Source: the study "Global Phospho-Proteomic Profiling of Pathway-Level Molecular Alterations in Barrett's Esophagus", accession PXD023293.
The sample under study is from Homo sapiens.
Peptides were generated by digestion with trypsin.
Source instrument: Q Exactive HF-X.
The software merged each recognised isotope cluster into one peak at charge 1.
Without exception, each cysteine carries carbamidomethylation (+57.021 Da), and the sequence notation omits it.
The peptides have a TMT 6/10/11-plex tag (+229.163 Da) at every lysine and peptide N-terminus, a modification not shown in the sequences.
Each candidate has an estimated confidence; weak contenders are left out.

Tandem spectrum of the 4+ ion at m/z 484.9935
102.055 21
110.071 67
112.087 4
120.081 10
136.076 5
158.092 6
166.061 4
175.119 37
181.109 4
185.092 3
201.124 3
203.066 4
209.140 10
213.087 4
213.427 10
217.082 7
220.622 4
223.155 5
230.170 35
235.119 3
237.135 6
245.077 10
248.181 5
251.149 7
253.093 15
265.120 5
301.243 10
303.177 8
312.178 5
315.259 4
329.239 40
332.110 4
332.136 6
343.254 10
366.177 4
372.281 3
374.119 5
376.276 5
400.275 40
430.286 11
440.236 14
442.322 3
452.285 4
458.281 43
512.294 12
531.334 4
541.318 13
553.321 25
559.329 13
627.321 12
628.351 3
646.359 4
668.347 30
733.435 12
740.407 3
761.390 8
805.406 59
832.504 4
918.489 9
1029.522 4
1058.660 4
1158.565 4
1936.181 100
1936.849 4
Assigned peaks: 175.119 y1 | 303.177 y2 | 440.236 y3 | 220.622 y3(2+) | 553.321 y4 | 668.347 y5 | 805.406 y6 | 918.489 y7 | 329.239 b1 | 458.281 b2 | 559.329 b3 | 646.359 b4 | 761.390 b5 | 158.092 y1-NH3 | 1029.522 y8-H2O | 1158.565 y9-H2O | 541.318 b3-H2O | 628.351 b4-H2O | 301.243 a1 | 430.286 a2 | 531.334 a3 | 203.066 internal SD | 217.082 internal DE-CO | 223.155 internal IH-CO | 245.077 internal DE | 251.149 internal IH | 253.093 internal HD | 332.110 internal SDE | 366.177 internal IHD | 374.119 internal DEE | 102.055 imm E | 110.071 imm H | 112.087 imm R-NH3 | 230.170 whole tag
Putative peptide: VETSDEEIHDLHQR
Posterior probability: 99%
Mods: only the fixed ones; Chemical formula: C78[13C]4H130N23[15N]O30; Precursor mass error: -2.1 ppm; Share of listed intensity explained: 64%; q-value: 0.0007; Protein's organism: Homo sapiens; Stretches of unproven order: none